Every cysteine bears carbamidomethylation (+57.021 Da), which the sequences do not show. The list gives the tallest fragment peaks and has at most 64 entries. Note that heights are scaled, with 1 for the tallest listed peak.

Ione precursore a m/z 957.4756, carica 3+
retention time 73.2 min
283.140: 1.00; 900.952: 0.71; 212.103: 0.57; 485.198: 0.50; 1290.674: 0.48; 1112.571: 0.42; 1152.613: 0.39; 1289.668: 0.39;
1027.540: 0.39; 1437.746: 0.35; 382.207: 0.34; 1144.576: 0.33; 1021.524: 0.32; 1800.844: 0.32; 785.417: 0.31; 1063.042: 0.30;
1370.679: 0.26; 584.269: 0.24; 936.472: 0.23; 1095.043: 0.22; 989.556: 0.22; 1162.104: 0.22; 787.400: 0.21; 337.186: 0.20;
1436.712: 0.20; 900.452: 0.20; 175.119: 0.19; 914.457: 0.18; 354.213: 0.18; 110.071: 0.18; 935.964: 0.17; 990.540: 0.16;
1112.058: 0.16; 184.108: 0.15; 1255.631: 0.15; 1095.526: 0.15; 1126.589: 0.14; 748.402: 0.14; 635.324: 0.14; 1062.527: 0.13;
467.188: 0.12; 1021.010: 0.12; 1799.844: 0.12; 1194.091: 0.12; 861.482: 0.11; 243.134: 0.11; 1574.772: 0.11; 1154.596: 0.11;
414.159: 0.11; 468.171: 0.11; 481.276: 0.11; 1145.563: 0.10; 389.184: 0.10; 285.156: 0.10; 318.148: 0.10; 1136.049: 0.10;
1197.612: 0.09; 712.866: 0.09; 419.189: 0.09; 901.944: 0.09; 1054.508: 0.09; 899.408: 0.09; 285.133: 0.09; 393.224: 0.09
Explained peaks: 175.119: y1; 393.224: y3; 635.324: y5; 748.402: y6; 861.482: y7; 989.556: y8; 1152.613: y9; 1289.668: y10; 787.400: y12(2+); 900.452: y14(2+); 935.964: y15(2+); 1021.010: y17(2+); 414.159: b4; 485.198: b5; 584.269: b6; 467.188: b5-H2O; 468.171: b5-NH3; 936.472: b10-CH4SO; 283.140: int(PNA); 285.156: int(NAV); 318.148: int(M(ox)GL); 382.207: int(PNAV); 389.184: int(M(ox)GLA); 481.276: int(PNAVV); 110.071: immonium H; 1290.674: y10 iso1
Sequence: SDPNAVVM(ox)GLAPEHFHYQILNQAFR
Chance of being right: 99%
Chemical formula: C129H192N36O37S; Calculated mass: 2869.3970 Da; Mass error: +2.8 ppm; Share of listed intensity explained: 43%; Bonds covered: 15 of 24; Protein's organism: Homo sapiens; Stretches of unproven order: S1-N4, V7-M8, G9-L10, P12-E13, H14-F15, N21-Q22, A23-F24

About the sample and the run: Sample from Homo sapiens. The sample: clinical group: histologically normal; time: adult; material: B cells; extract: basic reversed-phase peptide fractionation; method: basic reversed-phase fractionation, LTQ Orbitrap Elite; fraction: 05. The experiment used HCD for fragmentation.